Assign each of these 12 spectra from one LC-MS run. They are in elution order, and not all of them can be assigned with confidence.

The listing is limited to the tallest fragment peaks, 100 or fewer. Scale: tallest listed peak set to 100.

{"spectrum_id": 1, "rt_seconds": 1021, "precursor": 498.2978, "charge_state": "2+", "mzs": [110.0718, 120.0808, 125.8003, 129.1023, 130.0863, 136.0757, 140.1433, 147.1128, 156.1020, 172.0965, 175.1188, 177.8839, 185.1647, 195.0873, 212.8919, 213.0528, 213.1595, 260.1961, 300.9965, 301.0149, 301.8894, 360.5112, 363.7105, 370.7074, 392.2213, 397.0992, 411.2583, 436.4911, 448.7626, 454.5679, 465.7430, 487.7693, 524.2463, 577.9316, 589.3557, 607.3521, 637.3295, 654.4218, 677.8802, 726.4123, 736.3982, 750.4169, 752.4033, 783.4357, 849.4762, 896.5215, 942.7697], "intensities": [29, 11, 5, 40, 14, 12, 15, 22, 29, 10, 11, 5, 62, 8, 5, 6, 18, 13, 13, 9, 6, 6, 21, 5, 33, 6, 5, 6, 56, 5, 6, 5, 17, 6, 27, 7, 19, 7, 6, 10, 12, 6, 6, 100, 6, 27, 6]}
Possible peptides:
1. VLGHK[Lactyl]ELK | 90%
Stretches of unproven order: none
Peak labels:
* 783.4357 = y6
* 185.1647 = a2
* 448.7626 = y7++
* 129.1023 = y1-H2O
* 392.2213 = y6++
* 110.0718 = imm H
* 589.3557 = y4
* 896.5215 = y7
* 147.1128 = y1
* 363.7105 = y5++
* 213.1595 = b2
* 524.2463 = internal GHK[Lactyl]E
* 130.0863 = y1-NH3
* 260.1961 = y2
* 736.3982 = b6
* 726.4123 = y5
* 195.0873 = internal GH
* 607.3521 = b5
* 849.4762 = b7

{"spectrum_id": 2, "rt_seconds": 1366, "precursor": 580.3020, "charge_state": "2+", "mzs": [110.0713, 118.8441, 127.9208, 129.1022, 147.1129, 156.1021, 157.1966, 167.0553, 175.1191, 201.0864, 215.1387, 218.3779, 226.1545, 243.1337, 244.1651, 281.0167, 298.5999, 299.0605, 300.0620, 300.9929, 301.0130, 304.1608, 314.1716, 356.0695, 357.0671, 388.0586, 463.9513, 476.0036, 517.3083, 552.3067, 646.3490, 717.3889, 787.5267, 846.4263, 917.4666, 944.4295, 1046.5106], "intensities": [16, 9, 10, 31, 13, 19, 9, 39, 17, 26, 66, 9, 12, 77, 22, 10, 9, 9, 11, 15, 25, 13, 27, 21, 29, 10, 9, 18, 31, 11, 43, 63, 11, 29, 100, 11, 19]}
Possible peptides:
1. LEAEAEAAK[Lactyl]R | 90%
Stretches of unproven order: A7-K9
Peak labels:
* 917.4666 = y8
* 243.1337 = b2
* 215.1387 = a2
* 717.3889 = y6
* 646.3490 = y5
* 517.3083 = y4
* 846.4263 = y7
* 314.1716 = b3
* 201.0864 = internal EA
* 1046.5106 = y9
* 175.1191 = y1

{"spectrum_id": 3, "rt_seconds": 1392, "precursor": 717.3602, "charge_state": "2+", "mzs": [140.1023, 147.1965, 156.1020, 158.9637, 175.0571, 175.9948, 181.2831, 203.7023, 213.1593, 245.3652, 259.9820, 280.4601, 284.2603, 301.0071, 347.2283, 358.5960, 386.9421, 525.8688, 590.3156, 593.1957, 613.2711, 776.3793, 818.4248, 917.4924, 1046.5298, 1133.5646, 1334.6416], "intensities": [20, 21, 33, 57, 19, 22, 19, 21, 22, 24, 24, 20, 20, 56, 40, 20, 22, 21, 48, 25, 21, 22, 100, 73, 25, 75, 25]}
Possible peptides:
1. VGGSSEVEVNEK[Lactyl]K | 50%
2. VGGSSEVEVNEKK[Lactyl] | 40%
Too few site-determining ions to place the modification firmly.
Peak labels for the first candidate:
* 818.4248 = y6
* 1133.5646 = y9
* 917.4924 = y7
* 590.3156 = y4
* 347.2283 = y2
* 1334.6416 = y12
* 1046.5298 = y8

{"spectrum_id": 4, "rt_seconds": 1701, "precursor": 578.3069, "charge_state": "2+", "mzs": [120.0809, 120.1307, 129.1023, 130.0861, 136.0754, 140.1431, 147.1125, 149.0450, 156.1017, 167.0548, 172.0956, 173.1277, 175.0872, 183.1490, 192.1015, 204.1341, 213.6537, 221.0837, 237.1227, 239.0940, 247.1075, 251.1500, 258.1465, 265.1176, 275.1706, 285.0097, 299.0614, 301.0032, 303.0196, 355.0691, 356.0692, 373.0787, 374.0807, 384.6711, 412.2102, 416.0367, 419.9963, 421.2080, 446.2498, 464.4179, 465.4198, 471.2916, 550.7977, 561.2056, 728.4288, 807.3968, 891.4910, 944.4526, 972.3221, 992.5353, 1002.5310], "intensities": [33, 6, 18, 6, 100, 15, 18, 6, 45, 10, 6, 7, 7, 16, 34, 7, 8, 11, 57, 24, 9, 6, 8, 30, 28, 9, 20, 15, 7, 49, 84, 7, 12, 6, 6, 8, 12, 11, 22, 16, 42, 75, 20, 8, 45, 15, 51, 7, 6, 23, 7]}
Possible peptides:
1. YTYGK[Lactyl]PVAGK | 90%
Stretches of unproven order: G4-K5, P6-V7
Peak labels:
* 136.0754 = imm Y
* 471.2916 = y5
* 237.1227 = a2
* 891.4910 = y8
* 728.4288 = y7
* 265.1176 = b2
* 275.1706 = y3
* 992.5353 = y9
* 446.2498 = y8++
* 129.1023 = y1-H2O
* 147.1125 = y1
* 421.2080 = internal YGK[Lactyl]
* 247.1075 = b2-H2O
* 258.1465 = y3-NH3
* 204.1341 = y2
* 130.0861 = y1-NH3

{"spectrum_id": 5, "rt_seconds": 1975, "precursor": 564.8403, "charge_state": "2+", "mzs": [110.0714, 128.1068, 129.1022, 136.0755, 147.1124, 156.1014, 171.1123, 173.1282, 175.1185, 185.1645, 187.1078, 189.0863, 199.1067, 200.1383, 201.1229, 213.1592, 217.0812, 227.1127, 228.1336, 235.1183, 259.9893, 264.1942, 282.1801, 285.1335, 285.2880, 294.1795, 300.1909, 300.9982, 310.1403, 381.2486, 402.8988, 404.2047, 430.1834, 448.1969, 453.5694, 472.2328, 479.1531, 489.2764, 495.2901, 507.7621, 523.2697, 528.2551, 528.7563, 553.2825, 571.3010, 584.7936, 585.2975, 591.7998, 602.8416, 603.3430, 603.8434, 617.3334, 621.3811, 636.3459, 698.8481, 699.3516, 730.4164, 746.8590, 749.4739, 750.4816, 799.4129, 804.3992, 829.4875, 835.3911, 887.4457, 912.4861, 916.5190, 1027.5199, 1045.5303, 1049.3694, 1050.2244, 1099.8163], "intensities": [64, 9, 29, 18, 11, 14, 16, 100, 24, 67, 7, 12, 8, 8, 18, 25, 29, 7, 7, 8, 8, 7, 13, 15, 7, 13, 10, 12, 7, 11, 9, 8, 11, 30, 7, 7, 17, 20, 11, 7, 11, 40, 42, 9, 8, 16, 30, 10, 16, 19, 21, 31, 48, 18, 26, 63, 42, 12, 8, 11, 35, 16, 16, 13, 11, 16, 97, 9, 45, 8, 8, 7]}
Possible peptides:
1. LVSVIQNK[Lactyl]R | 90%
Stretches of unproven order: L1-V2, N7-K8
Peak labels:
* 916.5190 = y7
* 185.1645 = a2
* 730.4164 = y5
* 617.3334 = y4
* 213.1592 = b2
* 175.1185 = y1
* 489.2764 = y3
* 829.4875 = y6
* 282.1801 = b3-H2O
* 381.2486 = b4-H2O
* 300.1909 = b3

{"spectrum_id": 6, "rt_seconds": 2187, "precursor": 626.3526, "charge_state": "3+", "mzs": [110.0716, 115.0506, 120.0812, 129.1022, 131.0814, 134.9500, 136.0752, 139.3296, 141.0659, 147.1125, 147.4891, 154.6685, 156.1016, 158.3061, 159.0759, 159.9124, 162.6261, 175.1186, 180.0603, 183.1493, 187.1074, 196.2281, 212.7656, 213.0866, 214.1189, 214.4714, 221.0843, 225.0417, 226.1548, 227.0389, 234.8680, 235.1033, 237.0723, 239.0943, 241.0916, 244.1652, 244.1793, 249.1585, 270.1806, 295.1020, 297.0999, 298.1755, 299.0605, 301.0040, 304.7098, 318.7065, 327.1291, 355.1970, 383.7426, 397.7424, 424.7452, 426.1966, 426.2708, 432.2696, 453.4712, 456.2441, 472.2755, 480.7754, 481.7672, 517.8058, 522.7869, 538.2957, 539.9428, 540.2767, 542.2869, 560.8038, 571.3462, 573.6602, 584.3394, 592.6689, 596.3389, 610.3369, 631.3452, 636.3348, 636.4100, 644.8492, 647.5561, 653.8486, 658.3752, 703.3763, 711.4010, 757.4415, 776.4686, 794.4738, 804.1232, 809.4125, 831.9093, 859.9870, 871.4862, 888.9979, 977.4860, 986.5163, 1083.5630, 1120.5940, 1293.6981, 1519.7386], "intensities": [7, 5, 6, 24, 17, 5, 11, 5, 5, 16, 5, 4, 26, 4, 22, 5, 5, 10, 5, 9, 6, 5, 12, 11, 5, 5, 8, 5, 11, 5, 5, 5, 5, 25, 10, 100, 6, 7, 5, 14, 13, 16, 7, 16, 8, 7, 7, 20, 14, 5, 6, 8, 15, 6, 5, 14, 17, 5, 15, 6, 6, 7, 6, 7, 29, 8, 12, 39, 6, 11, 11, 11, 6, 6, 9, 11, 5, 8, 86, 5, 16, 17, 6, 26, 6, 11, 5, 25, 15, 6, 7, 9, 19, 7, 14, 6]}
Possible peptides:
1. TGPK[Lactyl]KPLPDNVSVVEPK | 85%
Stretches of unproven order: P3-K4, P6-L7
Peak labels:
* 244.1652 = y2
* 658.3752 = y6
* 573.6602 = y15+++
* 542.2869 = y10++
* 794.4738 = b7
* 859.9870 = y15++
* 129.1022 = y1-H2O
* 159.0759 = b2
* 355.1970 = y3-H2O
* 1083.5630 = y10
* 131.0814 = a2
* 757.4415 = y7
* 472.2755 = y4
* 147.1125 = y1
* 711.4010 = y13++
* 298.1755 = internal PK[Lactyl]
* 426.2708 = internal PK[Lactyl]K
* 871.4862 = y8
* 456.2441 = b4
* 1293.6981 = y12
* 571.3462 = y5
* 226.1548 = y2-H2O
* 644.8492 = b12-H2O++
* 592.6689 = y16+++
* 610.3369 = b11++
* 213.0866 = internal PD
* 636.4100 = internal PK[Lactyl]KPL
* 986.5163 = y9
* 560.8038 = b10++
* 426.1966 = internal PDNV
* 653.8486 = b12++
* 327.1291 = internal PDN
* 1120.5940 = b10
* 584.3394 = b5
* 636.3348 = internal PLPDNV
* 187.1074 = y3++
* 776.4686 = b7-H2O
* 214.1189 = internal NV
* 270.1806 = internal PK[Lactyl]-CO
* 397.7424 = b7++
* 141.0659 = b2-H2O

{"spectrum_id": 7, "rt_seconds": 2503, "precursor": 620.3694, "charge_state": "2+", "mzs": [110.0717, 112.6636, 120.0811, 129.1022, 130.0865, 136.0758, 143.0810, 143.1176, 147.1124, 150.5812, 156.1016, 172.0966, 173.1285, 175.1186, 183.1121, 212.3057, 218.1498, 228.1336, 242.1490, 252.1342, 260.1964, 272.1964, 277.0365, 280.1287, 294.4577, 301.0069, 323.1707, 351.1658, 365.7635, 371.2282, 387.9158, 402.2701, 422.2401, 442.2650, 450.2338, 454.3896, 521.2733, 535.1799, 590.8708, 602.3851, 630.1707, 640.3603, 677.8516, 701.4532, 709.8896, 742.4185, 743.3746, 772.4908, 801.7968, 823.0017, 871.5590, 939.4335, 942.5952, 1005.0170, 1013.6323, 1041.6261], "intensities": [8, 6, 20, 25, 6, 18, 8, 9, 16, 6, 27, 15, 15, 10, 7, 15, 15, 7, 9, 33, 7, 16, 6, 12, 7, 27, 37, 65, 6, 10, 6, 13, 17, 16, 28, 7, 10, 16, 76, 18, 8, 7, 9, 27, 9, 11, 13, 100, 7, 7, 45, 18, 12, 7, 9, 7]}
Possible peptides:
1. EPAAVAVK[hydroxyisobutyryl]AVAK | 90%
Stretches of unproven order: E1-P2, K8-V10
Peak labels:
* 772.4908 = y7
* 351.1658 = b4-H2O
* 871.5590 = y8
* 450.2338 = b5-H2O
* 701.4532 = y6
* 129.1022 = y1-H2O
* 602.3851 = y5
* 147.1124 = y1
* 218.1498 = y2
* 280.1287 = b3-H2O
* 942.5952 = y9
* 521.2733 = b6-H2O
* 371.2282 = y4-NH3
* 242.1490 = internal AAV
* 1013.6323 = y10
* 130.0865 = y1-NH3

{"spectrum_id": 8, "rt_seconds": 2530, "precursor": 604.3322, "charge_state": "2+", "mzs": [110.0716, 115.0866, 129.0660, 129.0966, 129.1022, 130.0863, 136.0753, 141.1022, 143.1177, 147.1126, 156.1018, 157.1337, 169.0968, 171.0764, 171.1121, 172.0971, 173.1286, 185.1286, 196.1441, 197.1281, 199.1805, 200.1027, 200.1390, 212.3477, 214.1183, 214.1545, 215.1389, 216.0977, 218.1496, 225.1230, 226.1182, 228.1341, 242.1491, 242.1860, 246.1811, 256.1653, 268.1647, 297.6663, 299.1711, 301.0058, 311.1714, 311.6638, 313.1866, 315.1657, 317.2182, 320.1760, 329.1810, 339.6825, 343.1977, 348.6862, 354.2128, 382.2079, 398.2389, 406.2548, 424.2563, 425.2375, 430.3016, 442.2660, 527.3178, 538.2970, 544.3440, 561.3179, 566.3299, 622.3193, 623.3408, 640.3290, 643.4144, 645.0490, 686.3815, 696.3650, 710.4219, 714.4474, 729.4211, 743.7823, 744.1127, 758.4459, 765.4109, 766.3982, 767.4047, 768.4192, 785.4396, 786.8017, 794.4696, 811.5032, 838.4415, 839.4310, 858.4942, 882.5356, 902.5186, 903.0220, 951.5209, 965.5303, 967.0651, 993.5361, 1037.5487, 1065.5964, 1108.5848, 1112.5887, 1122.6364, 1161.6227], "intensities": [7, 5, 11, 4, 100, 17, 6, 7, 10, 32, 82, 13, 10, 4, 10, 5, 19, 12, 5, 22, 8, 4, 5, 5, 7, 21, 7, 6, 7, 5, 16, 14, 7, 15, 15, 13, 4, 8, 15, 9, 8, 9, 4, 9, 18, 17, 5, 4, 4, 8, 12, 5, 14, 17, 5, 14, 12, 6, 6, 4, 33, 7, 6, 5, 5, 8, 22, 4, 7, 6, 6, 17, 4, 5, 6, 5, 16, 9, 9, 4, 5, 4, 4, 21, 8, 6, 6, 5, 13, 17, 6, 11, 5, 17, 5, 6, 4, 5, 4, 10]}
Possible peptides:
1. VAAK[Lactyl]LDDIYK | 40%
Peak labels:
* 129.1022 = y1-H2O
* 147.1126 = y1
* 214.1545 = a3
* 130.0863 = y1-NH3
* 425.2375 = b4-NH3
* 143.1177 = a2
* 171.1121 = b2
* 766.3982 = y6
* 242.1491 = b3
* 442.2660 = b4
* 136.0753 = imm Y
* 1037.5487 = y8
* 424.2563 = b4-H2O
* 1108.5848 = y9

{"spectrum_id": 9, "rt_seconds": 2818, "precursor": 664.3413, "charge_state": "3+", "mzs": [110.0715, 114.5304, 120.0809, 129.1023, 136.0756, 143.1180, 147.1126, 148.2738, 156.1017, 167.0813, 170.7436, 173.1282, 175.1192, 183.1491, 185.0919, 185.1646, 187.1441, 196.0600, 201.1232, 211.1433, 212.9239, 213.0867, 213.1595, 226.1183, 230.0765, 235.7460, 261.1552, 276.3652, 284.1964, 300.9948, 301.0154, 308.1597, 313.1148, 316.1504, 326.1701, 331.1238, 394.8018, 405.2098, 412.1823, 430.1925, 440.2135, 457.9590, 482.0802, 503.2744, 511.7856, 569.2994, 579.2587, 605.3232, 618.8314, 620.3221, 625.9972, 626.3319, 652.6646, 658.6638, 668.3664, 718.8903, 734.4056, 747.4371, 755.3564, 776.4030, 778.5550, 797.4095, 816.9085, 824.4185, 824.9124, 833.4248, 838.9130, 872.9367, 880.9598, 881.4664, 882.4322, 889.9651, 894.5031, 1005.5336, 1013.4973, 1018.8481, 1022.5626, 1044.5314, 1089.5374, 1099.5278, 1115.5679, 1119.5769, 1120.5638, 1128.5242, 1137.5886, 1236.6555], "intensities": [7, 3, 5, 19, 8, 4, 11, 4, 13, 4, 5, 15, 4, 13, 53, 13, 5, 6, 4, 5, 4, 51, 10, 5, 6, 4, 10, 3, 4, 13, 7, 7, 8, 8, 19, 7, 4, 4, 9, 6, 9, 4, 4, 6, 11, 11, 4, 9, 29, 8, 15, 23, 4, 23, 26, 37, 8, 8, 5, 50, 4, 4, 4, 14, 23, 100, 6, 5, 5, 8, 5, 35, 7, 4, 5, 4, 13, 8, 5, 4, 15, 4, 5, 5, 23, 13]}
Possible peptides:
1. DPLNDTVVDQFK[hydroxyisobutyryl]KGSNK | 50%
2. DPLNDTVVDQFKK[hydroxyisobutyryl]GSNK | 40%
Too few site-determining ions to place the modification firmly.
Peak labels for the first candidate:
* 833.4248 = y14++
* 185.0919 = a2
* 213.0867 = b2
* 776.4030 = y13++
* 718.8903 = y12++
* 889.9651 = y15++
* 618.8314 = y10++
* 668.3664 = y11++
* 1137.5886 = y9
* 626.3319 = y16+++ isotope
* 658.6638 = precursor-NH3+++
* 824.9124 = y14-NH3++
* 326.1701 = b3
* 129.1023 = y1-H2O
* 625.9972 = y16+++
* 173.1282 = internal TV-CO
* 824.4185 = y14-H2O++
* 1236.6555 = y10
* 183.1491 = internal PL-CO
* 1022.5626 = y8
* 569.2994 = y9++
* 147.1126 = y1
* 511.7856 = y8++
* 261.1552 = y2
* 440.2135 = b4
* 881.4664 = y15-H2O++ isotope
* 316.1504 = internal DTV
* 313.1148 = internal NDT-H2O
* 747.4371 = y6
* 894.5031 = y7
* 331.1238 = internal NDT
* 308.1597 = b3-H2O
* 430.1925 = internal NDTV
* 503.2744 = y8-NH3++
* 230.0765 = internal ND
* 1120.5638 = y9-NH3
* 211.1433 = internal PL
* 755.3564 = b7
* 880.9598 = y15-H2O++
* 120.0809 = imm F
* 201.1232 = internal TV
* 405.2098 = y4
* 1005.5336 = y8-NH3
* 1119.5769 = y9-H2O

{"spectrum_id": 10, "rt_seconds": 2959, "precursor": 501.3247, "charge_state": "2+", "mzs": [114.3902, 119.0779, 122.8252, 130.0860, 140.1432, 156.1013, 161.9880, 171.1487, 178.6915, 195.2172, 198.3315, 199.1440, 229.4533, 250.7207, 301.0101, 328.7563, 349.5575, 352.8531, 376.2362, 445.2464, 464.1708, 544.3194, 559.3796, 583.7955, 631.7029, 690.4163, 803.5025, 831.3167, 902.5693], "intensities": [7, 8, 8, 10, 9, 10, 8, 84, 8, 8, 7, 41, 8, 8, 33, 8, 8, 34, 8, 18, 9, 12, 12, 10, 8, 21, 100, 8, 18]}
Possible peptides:
1. VVLMK[Lactyl]VLK | 60%
2. VVLMKVLK[Lactyl] | 10%
Too few site-determining ions to place the modification firmly.
Peak labels for the first candidate:
* 803.5025 = y6
* 171.1487 = a2
* 199.1440 = b2
* 690.4163 = y5
* 902.5693 = y7
* 445.2464 = internal LMK[Lactyl]
* 559.3796 = y4
* 130.0860 = y1-NH3

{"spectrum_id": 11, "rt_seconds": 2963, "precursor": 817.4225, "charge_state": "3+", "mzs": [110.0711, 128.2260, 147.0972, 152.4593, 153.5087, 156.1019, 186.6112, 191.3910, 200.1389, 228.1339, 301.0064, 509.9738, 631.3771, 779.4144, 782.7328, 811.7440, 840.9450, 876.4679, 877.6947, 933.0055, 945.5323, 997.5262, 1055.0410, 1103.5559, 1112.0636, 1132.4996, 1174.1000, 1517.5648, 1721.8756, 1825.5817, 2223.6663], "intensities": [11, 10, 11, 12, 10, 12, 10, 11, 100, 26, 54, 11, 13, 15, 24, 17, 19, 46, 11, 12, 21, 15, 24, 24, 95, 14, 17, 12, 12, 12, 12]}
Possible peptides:
1. NLNDEIAHQDELINK[Lactyl]LNKEK | 35%
Peak labels:
* 200.1389 = a2
* 1112.0636 = y18++
* 876.4679 = y14++
* 228.1339 = b2
* 1103.5559 = y18-NH3++
* 1055.0410 = y17++
* 945.5323 = y7
* 840.9450 = y13++
* 811.7440 = precursor-NH3+++
* 997.5262 = y16++
* 1132.4996 = b10-H2O
* 631.3771 = y5
* 933.0055 = y15++
* 110.0711 = imm H

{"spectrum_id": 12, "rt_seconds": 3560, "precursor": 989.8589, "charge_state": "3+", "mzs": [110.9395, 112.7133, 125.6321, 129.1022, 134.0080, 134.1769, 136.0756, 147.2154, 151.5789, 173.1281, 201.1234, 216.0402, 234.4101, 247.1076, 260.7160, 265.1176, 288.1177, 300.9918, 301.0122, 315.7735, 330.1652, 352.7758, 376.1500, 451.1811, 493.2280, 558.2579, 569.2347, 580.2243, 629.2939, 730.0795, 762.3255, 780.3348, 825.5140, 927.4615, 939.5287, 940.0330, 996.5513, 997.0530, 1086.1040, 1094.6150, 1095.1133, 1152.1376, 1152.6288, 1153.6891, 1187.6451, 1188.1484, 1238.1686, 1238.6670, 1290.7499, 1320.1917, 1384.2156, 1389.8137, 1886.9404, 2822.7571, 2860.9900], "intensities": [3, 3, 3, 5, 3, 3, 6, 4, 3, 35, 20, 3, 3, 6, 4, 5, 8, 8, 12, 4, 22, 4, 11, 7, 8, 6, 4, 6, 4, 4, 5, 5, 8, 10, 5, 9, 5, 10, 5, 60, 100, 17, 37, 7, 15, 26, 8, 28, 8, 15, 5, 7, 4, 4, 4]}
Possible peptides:
1. TVEYTADPVNGFNAVVHK[Lactyl]QPLQAAVVK | 80%
Peak labels:
* 1095.1133 = y20++ isotope
* 1094.6150 = y20++
* 173.1281 = y3++
* 1188.1484 = y22++ isotope
* 330.1652 = b3
* 201.1234 = b2
* 1152.1376 = y21++
* 1187.6451 = y22++
* 997.0530 = y18++ isotope
* 940.0330 = y17++ isotope
* 1290.7499 = y11
* 1238.1686 = y23++
* 288.1177 = internal TAD
* 825.5140 = y8
* 493.2280 = b4
* 451.1811 = internal YTAD
* 1153.6891 = y10
* 1389.8137 = y12
* 136.0756 = imm Y
* 762.3255 = b7-H2O
* 1086.1040 = y20-NH3++
* 129.1022 = y1-H2O
* 996.5513 = y18++
* 939.5287 = y17++
* 1384.2156 = y25++
* 780.3348 = b7

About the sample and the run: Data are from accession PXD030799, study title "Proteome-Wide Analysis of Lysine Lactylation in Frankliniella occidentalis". The sample material stems from Frankliniella sp. BIOUG14947-G11. Whole thrips ground in liquid nitrogen, urea lysis, TCA precipitation, trypsin digestion, anti-L-lactyllysine antibody immunoaffinity enrichment; nanoLC reversed-phase C18, 60 min gradient, Orbitrap data-dependent MS/MS (HCD). Recorded for this sample: material: whole insect; extract: anti-lactyllysine immunoaffinity enrichment. For digestion, trypsin was used. Instrument: Q Exactive HF, HCD.